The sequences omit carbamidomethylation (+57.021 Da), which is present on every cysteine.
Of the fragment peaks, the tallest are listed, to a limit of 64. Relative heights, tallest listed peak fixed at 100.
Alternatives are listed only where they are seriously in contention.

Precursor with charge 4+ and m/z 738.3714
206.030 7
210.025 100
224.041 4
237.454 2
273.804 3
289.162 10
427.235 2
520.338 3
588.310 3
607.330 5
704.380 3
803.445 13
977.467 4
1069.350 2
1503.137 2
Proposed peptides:
1. TFKVMPVPPPPPATTASEQRDDLADNR - 60%
Measured neutral mass: 2949.456 Da
Marked peaks: y2 289.162; int VMPV 427.235; y5 588.310; b5 607.330; b6 704.380; b7 803.445; y18++ 977.467

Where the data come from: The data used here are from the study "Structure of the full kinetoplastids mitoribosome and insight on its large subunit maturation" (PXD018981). Species listed for the study: Leishmania tarentolae and Trypanosoma cruzi cruzi. The proteins underwent trypsin digestion. The instrument was Q Exactive.